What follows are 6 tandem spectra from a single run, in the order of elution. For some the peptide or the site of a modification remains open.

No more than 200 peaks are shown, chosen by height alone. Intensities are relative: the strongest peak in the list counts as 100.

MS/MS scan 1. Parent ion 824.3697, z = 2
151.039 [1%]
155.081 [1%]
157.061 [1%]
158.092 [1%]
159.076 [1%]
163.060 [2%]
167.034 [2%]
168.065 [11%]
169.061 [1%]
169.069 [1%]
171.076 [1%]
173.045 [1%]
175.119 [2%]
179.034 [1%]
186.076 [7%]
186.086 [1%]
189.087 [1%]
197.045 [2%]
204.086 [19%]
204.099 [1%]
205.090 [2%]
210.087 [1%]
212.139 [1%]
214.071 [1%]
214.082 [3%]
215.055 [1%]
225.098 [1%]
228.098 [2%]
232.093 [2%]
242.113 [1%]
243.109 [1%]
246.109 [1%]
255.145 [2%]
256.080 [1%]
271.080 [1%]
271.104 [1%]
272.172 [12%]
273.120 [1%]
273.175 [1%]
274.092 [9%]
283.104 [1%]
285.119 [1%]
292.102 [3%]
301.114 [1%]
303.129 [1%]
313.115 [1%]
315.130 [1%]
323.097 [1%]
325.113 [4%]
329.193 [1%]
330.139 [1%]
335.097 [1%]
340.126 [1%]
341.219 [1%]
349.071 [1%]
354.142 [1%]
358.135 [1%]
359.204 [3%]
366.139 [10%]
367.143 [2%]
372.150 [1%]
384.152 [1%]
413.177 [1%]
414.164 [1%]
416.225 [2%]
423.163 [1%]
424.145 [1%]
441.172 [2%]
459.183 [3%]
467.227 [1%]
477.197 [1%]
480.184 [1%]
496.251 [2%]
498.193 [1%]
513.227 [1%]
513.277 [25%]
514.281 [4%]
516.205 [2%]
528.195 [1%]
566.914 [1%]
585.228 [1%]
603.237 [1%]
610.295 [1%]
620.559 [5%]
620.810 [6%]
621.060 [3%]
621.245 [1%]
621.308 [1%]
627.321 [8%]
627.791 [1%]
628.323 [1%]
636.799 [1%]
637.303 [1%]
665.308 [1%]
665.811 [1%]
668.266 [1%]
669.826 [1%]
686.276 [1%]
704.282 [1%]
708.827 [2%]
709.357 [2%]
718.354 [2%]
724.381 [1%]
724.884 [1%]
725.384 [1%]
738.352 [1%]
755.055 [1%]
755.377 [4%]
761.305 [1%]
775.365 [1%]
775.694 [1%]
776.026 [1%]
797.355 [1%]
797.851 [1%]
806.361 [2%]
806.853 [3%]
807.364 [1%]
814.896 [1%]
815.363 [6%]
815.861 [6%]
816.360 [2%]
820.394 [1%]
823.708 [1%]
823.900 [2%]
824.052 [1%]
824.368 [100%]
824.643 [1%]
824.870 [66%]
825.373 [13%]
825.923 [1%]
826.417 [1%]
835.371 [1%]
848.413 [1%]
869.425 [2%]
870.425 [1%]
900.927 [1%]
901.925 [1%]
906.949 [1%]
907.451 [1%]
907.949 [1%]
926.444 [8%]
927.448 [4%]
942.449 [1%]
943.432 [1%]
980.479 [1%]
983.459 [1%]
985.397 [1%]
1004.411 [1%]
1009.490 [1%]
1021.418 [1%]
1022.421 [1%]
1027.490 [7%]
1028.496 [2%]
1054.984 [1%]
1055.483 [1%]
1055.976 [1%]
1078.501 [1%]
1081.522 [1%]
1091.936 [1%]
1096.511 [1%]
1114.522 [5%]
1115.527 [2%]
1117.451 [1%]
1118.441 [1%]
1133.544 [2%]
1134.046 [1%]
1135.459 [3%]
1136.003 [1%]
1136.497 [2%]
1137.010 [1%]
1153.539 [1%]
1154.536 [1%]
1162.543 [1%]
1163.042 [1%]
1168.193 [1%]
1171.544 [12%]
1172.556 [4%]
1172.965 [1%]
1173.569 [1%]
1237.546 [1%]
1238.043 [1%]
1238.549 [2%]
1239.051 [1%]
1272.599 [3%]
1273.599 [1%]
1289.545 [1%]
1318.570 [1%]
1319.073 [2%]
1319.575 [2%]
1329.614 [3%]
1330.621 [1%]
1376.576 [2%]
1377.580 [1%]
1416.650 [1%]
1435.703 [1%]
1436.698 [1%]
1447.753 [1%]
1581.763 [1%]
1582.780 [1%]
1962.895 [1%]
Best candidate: GAGGSFRSPR, carrying O-linked sugar of composition HexNAc1Hex1NeuAc1 (+656.228 Da) at an undetermined site
Assignment confidence: 0.90
Alternatives: none close
Observed mass: 1646.725 Da
Annotation: 824.368 p^2, 824.870 p^2 M+1, 204.086 oxonium HexNAc, 825.373 p^2 M+2, 272.172 y2, 168.065 oxonium HexNAc-2H2O, 366.139 oxonium HexHexNAc, 274.092 oxonium NeuAc-H2O, 186.076 oxonium HexNAc-H2O, 292.102 oxonium NeuAc, 359.204 y3, 175.119 y1, 367.143 oxonium HexHexNAc M+1, 255.145 y2-NH3, 205.090 oxonium HexNAc M+1, 496.251 Y0^2, 273.175 y2 M+1, 169.069 oxonium HexNAc-2H2O M+1, 186.086 b3, 243.109 b4, 225.098 b4-H2O, 273.120 int(AGGS)

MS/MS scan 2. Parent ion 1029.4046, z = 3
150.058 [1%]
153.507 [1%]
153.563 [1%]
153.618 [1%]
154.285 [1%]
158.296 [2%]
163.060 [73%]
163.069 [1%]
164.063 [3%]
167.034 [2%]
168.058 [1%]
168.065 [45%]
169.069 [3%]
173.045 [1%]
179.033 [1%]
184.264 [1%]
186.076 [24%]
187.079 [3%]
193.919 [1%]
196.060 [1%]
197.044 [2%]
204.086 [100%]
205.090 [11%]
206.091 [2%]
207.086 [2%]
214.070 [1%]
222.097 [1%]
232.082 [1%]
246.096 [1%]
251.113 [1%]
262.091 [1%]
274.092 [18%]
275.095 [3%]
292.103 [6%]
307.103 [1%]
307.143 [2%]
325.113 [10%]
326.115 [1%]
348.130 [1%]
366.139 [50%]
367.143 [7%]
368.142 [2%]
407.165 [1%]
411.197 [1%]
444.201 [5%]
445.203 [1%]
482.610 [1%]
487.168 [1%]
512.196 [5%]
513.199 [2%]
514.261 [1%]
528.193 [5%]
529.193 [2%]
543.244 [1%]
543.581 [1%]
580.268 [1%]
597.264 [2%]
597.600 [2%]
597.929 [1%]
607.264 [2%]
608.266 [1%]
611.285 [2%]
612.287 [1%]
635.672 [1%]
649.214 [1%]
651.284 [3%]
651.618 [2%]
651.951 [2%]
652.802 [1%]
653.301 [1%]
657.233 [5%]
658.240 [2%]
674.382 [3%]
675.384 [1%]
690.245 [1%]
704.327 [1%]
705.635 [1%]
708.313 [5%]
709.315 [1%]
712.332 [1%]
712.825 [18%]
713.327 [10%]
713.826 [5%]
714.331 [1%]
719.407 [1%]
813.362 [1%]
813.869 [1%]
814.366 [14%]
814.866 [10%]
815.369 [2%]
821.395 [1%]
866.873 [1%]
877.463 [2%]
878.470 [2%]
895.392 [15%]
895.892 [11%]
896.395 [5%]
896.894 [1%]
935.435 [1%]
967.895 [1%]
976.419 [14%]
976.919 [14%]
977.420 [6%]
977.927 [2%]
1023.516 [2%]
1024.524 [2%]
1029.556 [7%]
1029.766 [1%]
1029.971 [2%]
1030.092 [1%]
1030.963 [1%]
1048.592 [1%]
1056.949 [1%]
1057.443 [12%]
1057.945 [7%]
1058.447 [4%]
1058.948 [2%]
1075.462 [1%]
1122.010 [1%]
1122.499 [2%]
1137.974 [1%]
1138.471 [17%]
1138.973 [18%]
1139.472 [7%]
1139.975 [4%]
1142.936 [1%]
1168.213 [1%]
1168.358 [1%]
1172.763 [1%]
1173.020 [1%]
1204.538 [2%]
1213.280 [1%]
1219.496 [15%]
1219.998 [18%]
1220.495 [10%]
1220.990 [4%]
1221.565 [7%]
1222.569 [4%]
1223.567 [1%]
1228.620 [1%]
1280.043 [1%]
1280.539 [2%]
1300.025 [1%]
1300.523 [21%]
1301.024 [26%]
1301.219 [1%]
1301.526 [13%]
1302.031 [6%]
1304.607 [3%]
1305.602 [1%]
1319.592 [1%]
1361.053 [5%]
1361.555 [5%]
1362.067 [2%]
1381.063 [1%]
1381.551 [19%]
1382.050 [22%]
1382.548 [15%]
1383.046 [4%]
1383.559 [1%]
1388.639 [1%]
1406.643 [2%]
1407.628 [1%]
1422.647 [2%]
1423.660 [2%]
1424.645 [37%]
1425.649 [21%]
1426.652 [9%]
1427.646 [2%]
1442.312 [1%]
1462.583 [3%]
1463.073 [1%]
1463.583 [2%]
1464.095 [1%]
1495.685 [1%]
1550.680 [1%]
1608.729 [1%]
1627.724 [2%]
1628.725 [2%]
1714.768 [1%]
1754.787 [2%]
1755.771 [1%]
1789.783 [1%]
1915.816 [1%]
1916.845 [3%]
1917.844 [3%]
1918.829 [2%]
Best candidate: ASQNITYHC[+57.0215]K plus an N-glycan near 1865 Da; its composition is open
Assignment confidence: 0.90
Alternatives: none close
Observed mass: 3085.192 Da
Annotation: 204.086 oxonium HexNAc, 366.139 oxonium HexHexNAc, 168.065 oxonium HexNAc-2H2O, 1424.645 Y1, 186.076 oxonium HexNAc-H2O, 1425.649 Y1 M+1, 712.825 Y1^2, 895.392 Y3^2, 976.419 Y4^2, 976.919 Y4^2 M+1, 814.366 Y2^2, 1057.443 b9-H2O, 895.892 Y3^2 M+1, 205.090 oxonium HexNAc M+1, 713.327 Y1^2 M+1, 814.866 Y2^2 M+1, 1426.652 Y1 M+2, 367.143 oxonium HexHexNAc M+1, 1221.565 Y0, 977.420 Y4^2 M+2, 708.313 y5, 528.193 oxonium Hex2HexNAc, 713.826 Y1^2 M+2, 896.395 Y3^2 M+2, 444.201 y3, 1058.447 b9-H2O M+1, 1222.569 Y0 M+1, 169.069 oxonium HexNAc-2H2O M+1, 651.284 Y4^3, 187.079 oxonium HexNAc-H2O M+1, 815.369 Y2^2 M+2, 977.927 Y4^2 M+3, 1628.725 Y2 M+1, 1627.724 Y2, 597.264 Y3^3, 307.143 y2, 607.264 y4, 651.618 Y4^3 M+1, 1427.646 Y1 M+3, 611.285 Y0^2, 529.193 oxonium Hex2HexNAc M+1, 206.091 oxonium HexNAc M+2, 651.951 Y4^3 M+2, 597.600 Y3^3 M+1, 514.261 b5, 714.331 Y1^2 M+3, 709.315 y5 M+1, 1223.567 Y0 M+2, 1789.783 Y3, 608.266 y4 M+1, 445.203 y3 M+1, 821.395 y6, 597.929 Y3^3 M+2, 411.197 y6^2, 543.581 Y2^3 M+1, 896.894 Y3^2 M+3, 935.435 y7, 543.244 Y2^3, 1075.462 b9

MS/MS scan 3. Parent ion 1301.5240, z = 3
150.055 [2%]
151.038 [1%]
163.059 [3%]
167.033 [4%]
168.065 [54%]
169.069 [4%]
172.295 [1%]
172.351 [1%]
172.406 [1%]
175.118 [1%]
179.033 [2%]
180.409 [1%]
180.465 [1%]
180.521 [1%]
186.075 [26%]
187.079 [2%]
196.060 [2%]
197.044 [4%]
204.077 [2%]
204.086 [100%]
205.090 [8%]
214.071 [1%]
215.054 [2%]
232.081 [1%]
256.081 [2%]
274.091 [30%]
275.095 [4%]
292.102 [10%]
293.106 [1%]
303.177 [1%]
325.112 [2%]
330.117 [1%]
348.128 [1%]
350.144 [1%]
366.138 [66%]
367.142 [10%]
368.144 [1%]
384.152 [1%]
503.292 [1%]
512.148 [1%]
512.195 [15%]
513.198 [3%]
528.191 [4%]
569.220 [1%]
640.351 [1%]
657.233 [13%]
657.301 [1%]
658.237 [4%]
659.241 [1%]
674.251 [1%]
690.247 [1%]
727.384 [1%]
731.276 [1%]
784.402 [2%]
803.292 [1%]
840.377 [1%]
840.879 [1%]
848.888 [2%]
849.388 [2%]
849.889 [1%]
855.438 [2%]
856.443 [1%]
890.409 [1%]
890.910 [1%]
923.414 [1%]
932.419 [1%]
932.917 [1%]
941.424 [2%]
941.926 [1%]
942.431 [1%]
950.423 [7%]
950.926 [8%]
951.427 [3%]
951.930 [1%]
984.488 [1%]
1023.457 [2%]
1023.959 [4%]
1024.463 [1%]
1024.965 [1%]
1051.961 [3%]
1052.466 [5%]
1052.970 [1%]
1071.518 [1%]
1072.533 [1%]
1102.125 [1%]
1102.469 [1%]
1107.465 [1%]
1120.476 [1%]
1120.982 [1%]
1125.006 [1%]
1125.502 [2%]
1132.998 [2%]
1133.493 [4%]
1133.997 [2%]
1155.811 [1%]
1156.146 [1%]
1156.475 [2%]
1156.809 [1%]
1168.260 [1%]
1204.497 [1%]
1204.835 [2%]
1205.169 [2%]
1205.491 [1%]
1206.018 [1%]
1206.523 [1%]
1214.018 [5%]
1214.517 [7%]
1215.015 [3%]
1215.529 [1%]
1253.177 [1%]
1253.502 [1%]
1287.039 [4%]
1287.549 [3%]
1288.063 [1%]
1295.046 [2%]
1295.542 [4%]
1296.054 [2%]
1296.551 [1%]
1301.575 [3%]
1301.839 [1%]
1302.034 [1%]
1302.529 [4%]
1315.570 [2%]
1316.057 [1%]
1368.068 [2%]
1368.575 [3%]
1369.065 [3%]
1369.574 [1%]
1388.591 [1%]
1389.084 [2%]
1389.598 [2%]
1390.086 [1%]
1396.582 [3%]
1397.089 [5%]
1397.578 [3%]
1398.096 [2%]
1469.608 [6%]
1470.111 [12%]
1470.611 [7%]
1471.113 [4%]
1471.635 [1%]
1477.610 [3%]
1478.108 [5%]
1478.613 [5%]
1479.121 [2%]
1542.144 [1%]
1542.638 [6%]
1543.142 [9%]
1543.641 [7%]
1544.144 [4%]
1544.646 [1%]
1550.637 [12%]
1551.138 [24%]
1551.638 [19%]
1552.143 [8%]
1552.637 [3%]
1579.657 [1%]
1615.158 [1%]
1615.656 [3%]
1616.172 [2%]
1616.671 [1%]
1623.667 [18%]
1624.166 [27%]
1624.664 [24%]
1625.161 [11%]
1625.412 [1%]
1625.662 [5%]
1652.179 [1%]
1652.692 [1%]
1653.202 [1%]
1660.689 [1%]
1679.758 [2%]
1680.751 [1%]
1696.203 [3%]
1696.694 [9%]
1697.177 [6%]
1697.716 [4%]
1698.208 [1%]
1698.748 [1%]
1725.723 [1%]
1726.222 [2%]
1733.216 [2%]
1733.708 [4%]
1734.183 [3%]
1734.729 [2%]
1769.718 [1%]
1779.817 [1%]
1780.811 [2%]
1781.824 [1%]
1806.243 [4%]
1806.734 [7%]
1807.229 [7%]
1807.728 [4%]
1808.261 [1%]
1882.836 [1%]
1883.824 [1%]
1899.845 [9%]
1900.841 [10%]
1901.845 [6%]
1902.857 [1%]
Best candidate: GYYNQSEGGSHTIQR plus an N-glycan near 2206 Da; its composition is open
Assignment confidence: 0.90
Alternatives: none close
Observed mass: 3901.550 Da
Annotation: 204.086 oxonium HexNAc, 366.138 oxonium HexHexNAc, 168.065 oxonium HexNAc-2H2O, 274.091 oxonium NeuAc-H2O, 186.075 oxonium HexNAc-H2O, 512.195 oxonium HexHexNAcFuc, 657.233 oxonium HexHexNAcNeuAc, 292.102 oxonium NeuAc, 367.142 oxonium HexHexNAc M+1, 1900.841 Y1 M+1, 1899.845 Y1, 205.090 oxonium HexNAc M+1, 950.926 Y1^2 M+1, 950.423 Y1^2, 1214.517 Y4^2 M+1, 1901.845 Y1 M+2, 1214.018 Y4^2, 1052.466 Y2^2 M+1, 658.237 oxonium HexHexNAcNeuAc M+1, 169.069 oxonium HexNAc-2H2O M+1, 528.191 oxonium Hex2HexNAc, 1133.493 Y3^2 M+1, 1023.959 Y1+Fuc^2 M+1, 1295.542 Y5^2 M+1, 275.095 oxonium NeuAc-H2O M+1, 1051.961 Y2^2, 513.198 oxonium HexHexNAcFuc M+1, 951.427 Y1^2 M+2, 1215.015 Y4^2 M+2, 1023.457 Y1+Fuc^2, 855.438 y8, 187.079 oxonium HexNAc-H2O M+1, 849.388 Y0^2 M+1, 1295.046 Y5^2, 1296.054 Y5^2 M+2, 1133.997 Y3^2 M+2, 1132.998 Y3^2, 848.888 Y0^2, 1125.502 Y2+Fuc^2 M+1, 1071.518 y10, 1052.970 Y2^2 M+2, 368.144 oxonium HexHexNAc M+2, 175.118 y1, 1024.463 Y1+Fuc^2 M+2, 1902.857 Y1 M+3, 1296.551 Y5^2 M+3, 293.106 oxonium NeuAc M+1, 1024.965 Y1+Fuc^2 M+3, 659.241 oxonium HexHexNAcNeuAc M+2, 1125.006 Y2+Fuc^2, 849.889 Y0^2 M+2, 951.930 Y1^2 M+3, 856.443 y8 M+1

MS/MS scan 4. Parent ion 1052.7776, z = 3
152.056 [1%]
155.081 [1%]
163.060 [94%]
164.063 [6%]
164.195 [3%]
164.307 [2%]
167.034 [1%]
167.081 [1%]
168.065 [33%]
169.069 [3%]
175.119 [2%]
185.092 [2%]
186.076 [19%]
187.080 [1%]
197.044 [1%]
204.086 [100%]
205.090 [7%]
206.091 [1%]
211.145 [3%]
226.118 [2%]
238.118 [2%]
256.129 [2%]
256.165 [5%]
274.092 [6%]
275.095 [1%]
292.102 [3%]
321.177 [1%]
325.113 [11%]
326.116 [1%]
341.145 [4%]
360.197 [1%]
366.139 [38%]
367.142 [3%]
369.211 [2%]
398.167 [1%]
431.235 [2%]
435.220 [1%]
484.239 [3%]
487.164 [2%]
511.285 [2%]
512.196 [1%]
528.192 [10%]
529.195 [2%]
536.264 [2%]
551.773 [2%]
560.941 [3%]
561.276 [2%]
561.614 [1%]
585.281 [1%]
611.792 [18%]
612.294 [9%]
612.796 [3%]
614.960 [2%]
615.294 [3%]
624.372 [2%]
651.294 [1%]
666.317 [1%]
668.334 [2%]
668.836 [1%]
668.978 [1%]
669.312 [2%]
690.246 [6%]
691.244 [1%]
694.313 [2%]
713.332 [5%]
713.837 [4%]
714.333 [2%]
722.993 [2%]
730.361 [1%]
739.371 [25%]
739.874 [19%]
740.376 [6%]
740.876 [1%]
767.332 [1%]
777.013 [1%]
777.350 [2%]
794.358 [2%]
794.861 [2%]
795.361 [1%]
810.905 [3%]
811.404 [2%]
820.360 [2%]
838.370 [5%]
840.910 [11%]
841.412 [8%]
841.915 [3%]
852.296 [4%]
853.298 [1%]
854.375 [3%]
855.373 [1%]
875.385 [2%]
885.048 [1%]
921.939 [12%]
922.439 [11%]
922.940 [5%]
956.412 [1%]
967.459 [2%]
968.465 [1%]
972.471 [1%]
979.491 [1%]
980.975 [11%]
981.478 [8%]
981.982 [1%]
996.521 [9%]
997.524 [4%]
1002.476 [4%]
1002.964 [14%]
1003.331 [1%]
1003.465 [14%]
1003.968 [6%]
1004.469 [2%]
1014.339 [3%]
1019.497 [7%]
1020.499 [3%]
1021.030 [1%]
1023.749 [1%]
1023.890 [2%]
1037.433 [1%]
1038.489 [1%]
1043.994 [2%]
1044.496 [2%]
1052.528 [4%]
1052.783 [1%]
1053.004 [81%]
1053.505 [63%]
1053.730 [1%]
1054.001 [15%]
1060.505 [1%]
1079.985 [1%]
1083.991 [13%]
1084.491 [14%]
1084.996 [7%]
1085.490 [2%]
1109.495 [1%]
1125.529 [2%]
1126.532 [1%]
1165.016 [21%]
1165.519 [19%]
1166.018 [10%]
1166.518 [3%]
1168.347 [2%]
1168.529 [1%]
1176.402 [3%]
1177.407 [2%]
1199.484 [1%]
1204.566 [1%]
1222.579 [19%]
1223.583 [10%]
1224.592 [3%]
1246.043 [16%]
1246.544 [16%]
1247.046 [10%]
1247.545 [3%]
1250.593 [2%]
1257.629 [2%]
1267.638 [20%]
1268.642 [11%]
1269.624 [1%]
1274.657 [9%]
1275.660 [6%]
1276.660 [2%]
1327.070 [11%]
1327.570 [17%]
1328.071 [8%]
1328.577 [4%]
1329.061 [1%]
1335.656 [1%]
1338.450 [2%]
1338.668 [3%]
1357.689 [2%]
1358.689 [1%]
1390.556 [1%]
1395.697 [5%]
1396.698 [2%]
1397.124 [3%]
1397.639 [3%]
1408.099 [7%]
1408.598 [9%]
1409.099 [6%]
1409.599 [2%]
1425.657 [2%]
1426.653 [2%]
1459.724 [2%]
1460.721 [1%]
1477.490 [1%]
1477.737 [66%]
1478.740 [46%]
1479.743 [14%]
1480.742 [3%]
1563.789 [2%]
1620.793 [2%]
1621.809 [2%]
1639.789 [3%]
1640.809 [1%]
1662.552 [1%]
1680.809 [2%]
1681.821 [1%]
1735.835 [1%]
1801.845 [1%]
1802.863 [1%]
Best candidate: unidentified
Observed mass: 3155.311 Da

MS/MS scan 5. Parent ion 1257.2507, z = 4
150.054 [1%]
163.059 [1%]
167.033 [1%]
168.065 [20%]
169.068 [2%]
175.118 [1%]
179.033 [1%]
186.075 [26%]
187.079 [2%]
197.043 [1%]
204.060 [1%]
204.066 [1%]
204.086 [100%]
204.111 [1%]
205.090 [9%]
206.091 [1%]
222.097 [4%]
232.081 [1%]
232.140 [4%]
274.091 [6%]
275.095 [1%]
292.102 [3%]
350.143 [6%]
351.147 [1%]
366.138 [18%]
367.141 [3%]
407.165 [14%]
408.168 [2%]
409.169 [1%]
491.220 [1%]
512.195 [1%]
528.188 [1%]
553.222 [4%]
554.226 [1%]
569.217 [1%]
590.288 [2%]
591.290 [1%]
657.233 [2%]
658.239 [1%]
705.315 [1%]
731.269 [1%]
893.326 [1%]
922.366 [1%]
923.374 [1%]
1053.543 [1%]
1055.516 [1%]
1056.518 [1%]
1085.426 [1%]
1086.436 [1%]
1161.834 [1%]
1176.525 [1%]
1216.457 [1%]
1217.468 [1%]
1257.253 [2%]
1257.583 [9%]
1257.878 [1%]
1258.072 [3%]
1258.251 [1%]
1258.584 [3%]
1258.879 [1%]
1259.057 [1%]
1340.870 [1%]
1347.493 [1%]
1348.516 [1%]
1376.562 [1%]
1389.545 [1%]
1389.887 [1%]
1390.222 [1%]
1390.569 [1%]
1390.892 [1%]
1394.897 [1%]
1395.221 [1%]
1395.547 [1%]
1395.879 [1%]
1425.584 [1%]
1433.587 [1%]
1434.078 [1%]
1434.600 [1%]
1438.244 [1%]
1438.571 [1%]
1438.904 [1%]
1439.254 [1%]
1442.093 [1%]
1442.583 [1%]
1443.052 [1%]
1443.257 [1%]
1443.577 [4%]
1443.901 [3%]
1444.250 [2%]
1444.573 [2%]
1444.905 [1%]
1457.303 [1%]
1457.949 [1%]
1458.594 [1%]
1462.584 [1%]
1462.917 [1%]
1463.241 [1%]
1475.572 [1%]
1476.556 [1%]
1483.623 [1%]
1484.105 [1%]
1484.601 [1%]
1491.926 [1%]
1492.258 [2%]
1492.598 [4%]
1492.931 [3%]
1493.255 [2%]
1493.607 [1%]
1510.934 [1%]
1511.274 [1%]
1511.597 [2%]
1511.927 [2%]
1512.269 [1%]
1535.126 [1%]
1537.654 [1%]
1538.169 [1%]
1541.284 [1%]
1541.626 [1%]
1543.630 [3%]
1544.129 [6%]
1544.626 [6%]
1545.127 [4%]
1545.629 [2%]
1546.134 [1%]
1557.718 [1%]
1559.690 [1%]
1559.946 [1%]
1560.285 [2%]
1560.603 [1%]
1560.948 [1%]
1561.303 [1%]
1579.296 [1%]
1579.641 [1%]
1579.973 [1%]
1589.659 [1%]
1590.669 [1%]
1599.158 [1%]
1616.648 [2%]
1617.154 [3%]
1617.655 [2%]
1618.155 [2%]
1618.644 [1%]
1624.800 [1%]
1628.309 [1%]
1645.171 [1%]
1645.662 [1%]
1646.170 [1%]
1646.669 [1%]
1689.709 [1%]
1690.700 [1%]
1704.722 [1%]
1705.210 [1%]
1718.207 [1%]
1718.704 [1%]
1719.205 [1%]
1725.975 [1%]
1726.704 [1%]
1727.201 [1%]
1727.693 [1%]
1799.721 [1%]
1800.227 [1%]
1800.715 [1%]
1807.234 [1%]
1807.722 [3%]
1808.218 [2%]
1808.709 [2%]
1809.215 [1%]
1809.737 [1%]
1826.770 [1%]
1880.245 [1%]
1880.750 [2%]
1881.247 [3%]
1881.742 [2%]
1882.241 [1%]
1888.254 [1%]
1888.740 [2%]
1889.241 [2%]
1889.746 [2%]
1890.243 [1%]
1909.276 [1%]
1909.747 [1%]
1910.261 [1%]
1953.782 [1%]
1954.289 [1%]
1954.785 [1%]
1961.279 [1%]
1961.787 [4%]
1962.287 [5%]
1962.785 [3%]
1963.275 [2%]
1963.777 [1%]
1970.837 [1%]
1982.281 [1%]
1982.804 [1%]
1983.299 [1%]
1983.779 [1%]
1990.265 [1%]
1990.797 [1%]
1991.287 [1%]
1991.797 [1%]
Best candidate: unknown
Observed mass: 5024.974 Da

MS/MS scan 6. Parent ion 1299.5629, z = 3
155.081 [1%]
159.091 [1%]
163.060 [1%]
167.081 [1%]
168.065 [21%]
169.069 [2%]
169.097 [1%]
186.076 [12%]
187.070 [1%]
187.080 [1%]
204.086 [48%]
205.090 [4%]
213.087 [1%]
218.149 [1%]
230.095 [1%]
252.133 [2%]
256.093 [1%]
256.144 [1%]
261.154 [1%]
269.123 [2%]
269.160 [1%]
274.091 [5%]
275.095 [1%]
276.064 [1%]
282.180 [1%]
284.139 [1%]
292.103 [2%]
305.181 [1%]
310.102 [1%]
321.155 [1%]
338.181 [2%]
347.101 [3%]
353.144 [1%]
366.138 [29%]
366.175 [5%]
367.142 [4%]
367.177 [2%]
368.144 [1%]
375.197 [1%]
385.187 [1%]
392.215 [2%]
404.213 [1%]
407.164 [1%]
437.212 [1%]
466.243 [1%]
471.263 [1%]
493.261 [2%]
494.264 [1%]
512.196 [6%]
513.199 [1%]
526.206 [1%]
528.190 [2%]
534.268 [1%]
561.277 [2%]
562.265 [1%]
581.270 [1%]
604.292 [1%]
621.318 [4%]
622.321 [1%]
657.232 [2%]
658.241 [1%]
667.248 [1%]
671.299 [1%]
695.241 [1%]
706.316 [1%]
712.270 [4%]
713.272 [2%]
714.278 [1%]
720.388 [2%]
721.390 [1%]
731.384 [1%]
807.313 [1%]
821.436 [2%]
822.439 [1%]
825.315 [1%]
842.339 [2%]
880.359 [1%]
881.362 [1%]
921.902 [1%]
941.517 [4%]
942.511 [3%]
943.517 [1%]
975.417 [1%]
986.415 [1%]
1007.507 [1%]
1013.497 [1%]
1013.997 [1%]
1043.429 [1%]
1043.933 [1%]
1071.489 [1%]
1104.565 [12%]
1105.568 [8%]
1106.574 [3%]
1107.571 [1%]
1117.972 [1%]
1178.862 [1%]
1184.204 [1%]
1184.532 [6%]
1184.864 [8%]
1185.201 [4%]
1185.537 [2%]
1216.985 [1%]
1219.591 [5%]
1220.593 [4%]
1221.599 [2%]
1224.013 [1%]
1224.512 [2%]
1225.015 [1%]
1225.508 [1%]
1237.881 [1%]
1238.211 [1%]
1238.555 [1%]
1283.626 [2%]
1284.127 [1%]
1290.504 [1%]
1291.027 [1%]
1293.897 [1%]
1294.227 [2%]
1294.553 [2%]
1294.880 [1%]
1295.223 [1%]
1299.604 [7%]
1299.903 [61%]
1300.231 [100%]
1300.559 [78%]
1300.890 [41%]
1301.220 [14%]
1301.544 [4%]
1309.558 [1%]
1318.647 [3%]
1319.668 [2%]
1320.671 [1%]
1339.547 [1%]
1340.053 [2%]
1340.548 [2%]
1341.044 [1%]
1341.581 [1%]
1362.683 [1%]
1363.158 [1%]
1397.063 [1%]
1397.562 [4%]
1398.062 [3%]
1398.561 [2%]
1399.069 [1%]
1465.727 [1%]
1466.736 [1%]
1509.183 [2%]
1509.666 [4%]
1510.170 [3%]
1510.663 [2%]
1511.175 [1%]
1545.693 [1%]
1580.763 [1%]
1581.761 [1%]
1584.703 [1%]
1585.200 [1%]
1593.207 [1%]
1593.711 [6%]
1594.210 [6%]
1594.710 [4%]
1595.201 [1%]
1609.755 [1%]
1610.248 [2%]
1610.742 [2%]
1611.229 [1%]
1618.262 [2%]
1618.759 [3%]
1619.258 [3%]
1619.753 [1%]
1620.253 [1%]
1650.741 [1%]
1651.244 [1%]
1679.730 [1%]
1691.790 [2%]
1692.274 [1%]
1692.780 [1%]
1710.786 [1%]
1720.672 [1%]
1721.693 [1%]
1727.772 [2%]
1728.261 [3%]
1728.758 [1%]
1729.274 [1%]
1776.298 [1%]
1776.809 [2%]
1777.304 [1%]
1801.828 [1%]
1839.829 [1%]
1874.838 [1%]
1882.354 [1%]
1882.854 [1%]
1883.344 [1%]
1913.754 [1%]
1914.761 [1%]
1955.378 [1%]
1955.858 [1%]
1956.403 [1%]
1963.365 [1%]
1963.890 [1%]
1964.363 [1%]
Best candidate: none found
Observed mass: 3895.667 Da

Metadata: Digest: trypsin. Fragmentation was done with HCD.